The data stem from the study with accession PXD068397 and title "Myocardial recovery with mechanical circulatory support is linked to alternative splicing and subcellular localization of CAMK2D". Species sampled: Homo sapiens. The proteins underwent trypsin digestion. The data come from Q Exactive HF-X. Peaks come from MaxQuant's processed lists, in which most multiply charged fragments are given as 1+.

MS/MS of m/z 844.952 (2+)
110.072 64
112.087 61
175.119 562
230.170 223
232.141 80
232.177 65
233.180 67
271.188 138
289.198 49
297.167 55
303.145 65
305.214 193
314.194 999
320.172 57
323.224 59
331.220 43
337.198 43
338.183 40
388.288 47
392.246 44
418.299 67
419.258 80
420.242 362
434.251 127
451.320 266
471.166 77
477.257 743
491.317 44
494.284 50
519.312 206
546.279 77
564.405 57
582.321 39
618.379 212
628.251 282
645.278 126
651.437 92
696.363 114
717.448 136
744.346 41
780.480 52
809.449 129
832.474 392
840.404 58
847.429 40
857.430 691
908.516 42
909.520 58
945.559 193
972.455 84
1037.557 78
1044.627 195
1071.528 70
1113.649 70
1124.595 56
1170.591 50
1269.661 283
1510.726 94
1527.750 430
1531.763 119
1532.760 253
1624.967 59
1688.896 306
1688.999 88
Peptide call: [+304.2071]-DVVVDLVC[+47.9847]YRR
Est. probability: 0.90
Calculated monoisotopic mass: 1687.8888 Da; Intensity explained: 65%; Backbone bonds with an ion: 10 of 10; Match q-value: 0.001; Stretches of unproven order: none
Fragment ions: 175.119 y_1, 331.220 y_2, 494.284 y_3, 645.278 y_4, 744.346 y_5, 857.430 y_6, 972.455 y_7, 1071.528 y_8, 1170.591 y_9, 1269.661 y_10, 420.242 b_1, 519.312 b_2, 618.379 b_3, 717.448 b_4, 832.474 b_5, 945.559 b_6, 1044.627 b_7, 314.194 y_2-NH3, 477.257 y_3-NH3, 628.251 y_4-NH3, 840.404 y_6-NH3, 392.246 a_1, 491.317 a_2, 1688.896 precursor, 320.172 int. YR, 471.166 int. C[+47.9847]YR, 112.087 imm R-NH3, 305.214 tag ion